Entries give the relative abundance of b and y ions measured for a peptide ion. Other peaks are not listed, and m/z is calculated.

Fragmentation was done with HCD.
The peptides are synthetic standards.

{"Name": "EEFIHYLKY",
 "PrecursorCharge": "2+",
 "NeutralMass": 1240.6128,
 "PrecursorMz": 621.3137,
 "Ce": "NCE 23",
 "ms2": [[310.176, 999, "y2"], [259.092, 769, "b2"], [530.777, 702, "b8(2+)"], [492.271, 652, "y7(2+)"], [182.081, 600, "y1"], [932.451, 572, "b7"], [723.382, 542, "y5"], [406.161, 519, "b3"], [586.324, 420, "y4"], [983.535, 304, "y7"], [423.260, 234, "y3"], [819.367, 222, "b6"], [556.792, 217, "y8(2+)"], [656.304, 208, "b5"], [836.466, 182, "y6"], [1060.546, 122, "b8"], [362.195, 98, "y5(2+)"], [519.245, 92, "b4"], [418.737, 63, "y6(2+)"], [410.187, 17, "b6(2+)"], [466.729, 17, "b7(2+)"], [1112.578, 17, "y8"]]}

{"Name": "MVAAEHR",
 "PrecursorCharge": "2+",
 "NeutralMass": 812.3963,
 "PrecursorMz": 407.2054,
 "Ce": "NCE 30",
 "ms2": [[583.295, 999, "y5"], [175.119, 290, "y1"], [682.363, 197, "y6"], [312.178, 185, "y2"], [512.258, 148, "y4"], [231.116, 138, "b2"], [292.151, 54, "y5(2+)"], [441.220, 51, "y3"], [341.685, 43, "y6(2+)"]]}

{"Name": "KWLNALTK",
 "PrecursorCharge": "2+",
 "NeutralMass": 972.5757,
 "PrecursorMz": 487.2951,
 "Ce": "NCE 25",
 "ms2": [[845.488, 999, "y7"], [659.409, 509, "y6"], [248.160, 151, "y2"], [827.477, 129, "b7"], [147.113, 115, "y1"], [546.325, 107, "y5"], [726.430, 100, "b6"], [315.182, 52, "b2"], [613.346, 43, "b5"], [428.266, 32, "b3"], [432.282, 30, "y4"], [361.245, 22, "y3"], [423.248, 21, "y7(2+)"], [414.242, 6, "b7(2+)"], [542.309, 5, "b4"]]}